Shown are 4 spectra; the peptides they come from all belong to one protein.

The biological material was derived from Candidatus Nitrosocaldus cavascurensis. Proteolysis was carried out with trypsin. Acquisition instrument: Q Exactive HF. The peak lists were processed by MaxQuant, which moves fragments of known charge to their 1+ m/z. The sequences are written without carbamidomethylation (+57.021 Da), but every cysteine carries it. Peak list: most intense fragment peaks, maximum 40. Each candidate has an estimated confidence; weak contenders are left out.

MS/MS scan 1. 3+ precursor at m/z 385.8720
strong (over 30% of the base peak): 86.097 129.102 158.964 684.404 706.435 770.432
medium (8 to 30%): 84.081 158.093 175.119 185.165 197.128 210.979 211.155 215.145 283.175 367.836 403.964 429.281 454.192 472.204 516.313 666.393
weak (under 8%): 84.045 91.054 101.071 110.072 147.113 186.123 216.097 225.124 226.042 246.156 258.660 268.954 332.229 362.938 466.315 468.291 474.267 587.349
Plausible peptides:
1) QLDDPASPGKK (prob. 99%)
Ions assigned:
84.045	immonium Q-NH3
84.081	immonium K-NH3
86.097	immonium L/I
101.071	a1
129.102	y1-H2O
147.113	y1
215.145	y4²⁺
225.124	b2-NH3
258.660	y5²⁺
283.175	int. PGK
332.229	y3
429.281	y4
454.192	b4-H2O
472.204	b4
516.313	y5
587.349	y6
666.393	y7-H2O
684.404	y7

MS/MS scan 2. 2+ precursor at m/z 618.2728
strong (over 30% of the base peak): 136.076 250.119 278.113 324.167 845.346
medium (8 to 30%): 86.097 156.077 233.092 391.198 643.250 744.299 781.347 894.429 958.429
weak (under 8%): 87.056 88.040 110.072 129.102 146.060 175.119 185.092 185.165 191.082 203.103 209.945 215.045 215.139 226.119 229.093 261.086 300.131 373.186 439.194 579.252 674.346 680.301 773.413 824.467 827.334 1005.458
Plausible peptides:
1) NYITTGM(+15.99)DPAH (prob. 99%)
Ions assigned:
86.097	immonium L/I
87.056	a1
88.040	immonium D
110.072	immonium H
136.076	immonium Y
156.077	y1
185.092	int. TT-H2O
203.103	int. TT
215.139	int. IT
250.119	a2
261.086	b2-NH3
278.113	b2
324.167	y3
373.186	b3-H2O
391.198	b3
439.194	y4
579.252	y6-CH4SO
643.250	y6
680.301	y7-CH4SO
744.299	y7
781.347	y8-CH4SO
827.334	y8-H2O
845.346	y8
894.429	y9-CH4SO
958.429	y9

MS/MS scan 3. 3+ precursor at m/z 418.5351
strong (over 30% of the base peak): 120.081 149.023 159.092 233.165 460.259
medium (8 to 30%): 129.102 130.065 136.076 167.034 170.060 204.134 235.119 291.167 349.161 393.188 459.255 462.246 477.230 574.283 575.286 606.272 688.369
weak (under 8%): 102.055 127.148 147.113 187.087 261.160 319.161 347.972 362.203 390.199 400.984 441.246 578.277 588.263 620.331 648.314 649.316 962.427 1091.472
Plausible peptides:
1) PHNLWESADGK (prob. 99%)
Ions assigned:
102.055	immonium E
129.102	y1-H2O
147.113	y1
159.092	immonium W
187.087	y4-NH3²⁺
204.134	y2
235.119	b2
319.161	y3
349.161	b3
390.199	y4
462.246	b4
477.230	y5
588.263	y6-H2O
606.272	y6

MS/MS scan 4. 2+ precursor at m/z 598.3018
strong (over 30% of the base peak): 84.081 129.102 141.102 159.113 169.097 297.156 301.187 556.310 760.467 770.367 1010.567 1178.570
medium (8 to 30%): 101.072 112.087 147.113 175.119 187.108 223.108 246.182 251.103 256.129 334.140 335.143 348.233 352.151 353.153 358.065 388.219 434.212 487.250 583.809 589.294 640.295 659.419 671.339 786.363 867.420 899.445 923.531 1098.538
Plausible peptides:
1) PAQLDDPASPGK (prob. 99%)
Ions assigned:
84.081	immonium K-NH3
101.072	immonium Q
129.102	y1-H2O
141.102	a2
147.113	y1
169.097	b2
187.108	y2-NH3
256.129	int. PAS
297.156	b3
301.187	y3
388.219	y4
556.310	y6
589.294	prec-H2O²⁺
640.295	b6
671.339	y7
786.363	y8
899.445	y9
1098.538	y11

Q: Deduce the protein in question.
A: YNCE-like beta-propeller domain-containing protein (NCAV_0415, A0A2K5APS5).

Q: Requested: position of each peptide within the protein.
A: PHNLWESADGK (362-372), NYITTGMDPAH (397-407), PAQLDDPASPGK (498-509), QLDDPASPGKK (500-510).

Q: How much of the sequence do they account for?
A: Coverage = 35/716 residues = 5%.